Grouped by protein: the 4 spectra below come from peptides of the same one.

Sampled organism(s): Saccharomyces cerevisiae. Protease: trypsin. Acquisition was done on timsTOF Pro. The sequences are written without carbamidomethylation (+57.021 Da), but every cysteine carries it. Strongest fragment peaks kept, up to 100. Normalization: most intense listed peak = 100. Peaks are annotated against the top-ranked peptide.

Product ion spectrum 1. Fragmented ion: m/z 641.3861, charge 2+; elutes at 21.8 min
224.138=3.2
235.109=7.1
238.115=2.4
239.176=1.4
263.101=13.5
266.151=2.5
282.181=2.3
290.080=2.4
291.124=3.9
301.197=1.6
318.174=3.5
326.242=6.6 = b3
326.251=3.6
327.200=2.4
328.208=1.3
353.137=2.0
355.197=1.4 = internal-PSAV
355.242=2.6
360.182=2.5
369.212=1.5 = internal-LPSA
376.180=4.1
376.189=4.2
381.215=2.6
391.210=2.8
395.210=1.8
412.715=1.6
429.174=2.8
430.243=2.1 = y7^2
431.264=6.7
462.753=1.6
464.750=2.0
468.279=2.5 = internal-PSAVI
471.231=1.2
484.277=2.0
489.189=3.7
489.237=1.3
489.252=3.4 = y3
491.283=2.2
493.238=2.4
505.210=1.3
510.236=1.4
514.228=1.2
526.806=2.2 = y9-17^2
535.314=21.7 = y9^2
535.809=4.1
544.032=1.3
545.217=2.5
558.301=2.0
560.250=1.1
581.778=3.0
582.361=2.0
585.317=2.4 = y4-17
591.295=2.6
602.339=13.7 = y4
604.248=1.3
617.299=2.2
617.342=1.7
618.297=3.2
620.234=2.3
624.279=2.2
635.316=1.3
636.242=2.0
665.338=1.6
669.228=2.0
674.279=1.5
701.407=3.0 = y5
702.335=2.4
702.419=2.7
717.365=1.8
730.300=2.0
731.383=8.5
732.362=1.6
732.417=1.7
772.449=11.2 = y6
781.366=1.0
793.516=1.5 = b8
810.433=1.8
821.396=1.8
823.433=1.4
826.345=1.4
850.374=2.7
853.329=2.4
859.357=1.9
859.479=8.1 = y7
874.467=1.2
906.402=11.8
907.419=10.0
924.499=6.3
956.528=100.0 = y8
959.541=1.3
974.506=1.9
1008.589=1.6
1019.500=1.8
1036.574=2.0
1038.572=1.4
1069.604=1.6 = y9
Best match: IVLPSAVIWQR
Certainty: 99%
Alternative assignments: n/a

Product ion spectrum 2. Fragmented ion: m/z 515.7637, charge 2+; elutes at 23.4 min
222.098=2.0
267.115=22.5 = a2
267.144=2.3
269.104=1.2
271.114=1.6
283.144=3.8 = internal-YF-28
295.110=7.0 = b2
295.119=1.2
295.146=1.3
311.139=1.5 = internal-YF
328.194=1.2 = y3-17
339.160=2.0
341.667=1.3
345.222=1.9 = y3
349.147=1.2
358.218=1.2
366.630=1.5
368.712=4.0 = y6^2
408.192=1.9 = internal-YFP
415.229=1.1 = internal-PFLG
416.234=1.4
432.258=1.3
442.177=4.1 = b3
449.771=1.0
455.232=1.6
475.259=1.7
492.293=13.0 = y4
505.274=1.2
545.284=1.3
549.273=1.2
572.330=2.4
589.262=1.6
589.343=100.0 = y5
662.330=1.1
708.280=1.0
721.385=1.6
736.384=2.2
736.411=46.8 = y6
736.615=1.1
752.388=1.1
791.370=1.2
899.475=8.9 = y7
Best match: MYFPFLGR
Certainty: 99%
Alternative assignments: n/a

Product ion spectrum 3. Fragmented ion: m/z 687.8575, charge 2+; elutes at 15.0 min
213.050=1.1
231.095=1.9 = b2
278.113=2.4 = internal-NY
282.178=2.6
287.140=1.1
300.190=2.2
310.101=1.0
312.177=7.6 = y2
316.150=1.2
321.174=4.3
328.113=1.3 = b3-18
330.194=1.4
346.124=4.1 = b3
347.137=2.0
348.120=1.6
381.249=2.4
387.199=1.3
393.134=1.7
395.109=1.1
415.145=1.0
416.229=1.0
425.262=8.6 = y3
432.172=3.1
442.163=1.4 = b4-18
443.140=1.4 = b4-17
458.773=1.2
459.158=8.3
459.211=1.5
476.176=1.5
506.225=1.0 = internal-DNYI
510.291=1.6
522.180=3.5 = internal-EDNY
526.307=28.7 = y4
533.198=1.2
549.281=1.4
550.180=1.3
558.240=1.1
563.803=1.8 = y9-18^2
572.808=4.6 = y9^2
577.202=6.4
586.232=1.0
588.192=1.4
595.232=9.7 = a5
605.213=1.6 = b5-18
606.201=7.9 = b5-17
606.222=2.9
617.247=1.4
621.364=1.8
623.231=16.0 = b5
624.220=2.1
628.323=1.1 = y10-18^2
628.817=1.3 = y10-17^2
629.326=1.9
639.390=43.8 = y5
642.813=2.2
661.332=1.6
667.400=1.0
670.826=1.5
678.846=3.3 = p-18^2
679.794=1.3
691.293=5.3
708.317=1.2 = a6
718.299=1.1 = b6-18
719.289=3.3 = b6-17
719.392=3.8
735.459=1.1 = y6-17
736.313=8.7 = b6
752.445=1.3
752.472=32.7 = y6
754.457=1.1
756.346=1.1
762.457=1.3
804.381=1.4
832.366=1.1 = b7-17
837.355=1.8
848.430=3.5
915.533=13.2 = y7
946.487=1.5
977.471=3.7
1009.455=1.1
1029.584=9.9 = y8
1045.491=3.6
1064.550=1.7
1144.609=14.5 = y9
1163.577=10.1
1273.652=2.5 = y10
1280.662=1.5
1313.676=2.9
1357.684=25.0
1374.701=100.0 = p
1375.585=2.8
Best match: TEDNYILTLHR
Certainty: 90%
Alternative assignments: n/a
Likely interfering peptide: VISVEEGIEVSSK, 2+, precursor 688.37. Ions: b3 = 300.190, y3 = 321.174, y7 = 719.392, y8 = 848.430, y9 = 977.471, y11 = 1163.577

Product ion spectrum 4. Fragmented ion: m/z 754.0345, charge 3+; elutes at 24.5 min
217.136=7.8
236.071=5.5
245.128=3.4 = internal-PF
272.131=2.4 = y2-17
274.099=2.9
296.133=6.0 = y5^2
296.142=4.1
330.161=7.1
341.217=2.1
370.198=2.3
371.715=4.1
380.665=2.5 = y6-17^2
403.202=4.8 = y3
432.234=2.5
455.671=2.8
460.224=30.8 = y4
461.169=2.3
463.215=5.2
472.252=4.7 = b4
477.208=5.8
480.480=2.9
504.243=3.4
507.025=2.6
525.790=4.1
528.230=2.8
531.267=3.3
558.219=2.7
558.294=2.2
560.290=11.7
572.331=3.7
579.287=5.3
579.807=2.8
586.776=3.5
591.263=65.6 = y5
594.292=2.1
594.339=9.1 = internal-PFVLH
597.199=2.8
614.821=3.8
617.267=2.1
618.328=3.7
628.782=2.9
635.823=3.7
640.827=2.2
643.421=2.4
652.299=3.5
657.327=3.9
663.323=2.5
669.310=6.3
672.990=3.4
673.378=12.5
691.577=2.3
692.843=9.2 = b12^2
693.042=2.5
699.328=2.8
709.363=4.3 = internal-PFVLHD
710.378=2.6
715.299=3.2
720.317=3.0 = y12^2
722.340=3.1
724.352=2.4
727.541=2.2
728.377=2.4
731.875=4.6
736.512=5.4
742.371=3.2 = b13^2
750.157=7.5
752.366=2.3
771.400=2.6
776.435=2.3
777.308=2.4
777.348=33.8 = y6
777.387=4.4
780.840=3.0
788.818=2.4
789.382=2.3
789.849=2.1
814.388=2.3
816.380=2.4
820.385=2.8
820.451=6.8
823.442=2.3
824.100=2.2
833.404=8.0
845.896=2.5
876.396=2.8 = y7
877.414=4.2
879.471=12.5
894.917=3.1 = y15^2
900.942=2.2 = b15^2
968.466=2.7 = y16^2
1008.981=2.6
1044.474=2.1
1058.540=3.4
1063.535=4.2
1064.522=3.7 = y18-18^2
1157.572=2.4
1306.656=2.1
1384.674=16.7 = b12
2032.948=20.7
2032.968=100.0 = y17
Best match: NLPFVLHDLGYDVWMGNNR
Certainty: 99%
Alternative assignments: n/a

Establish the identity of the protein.
Sterol esterase TGL1 (TGL1, P34163).

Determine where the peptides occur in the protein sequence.
MYFPFLGR (1-8), TEDNYILTLHR (84-94), NLPFVLHDLGYDVWMGNNR (130-148), IVLPSAVIWQR (260-270).

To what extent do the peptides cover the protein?
49 of its 548 residues (9%).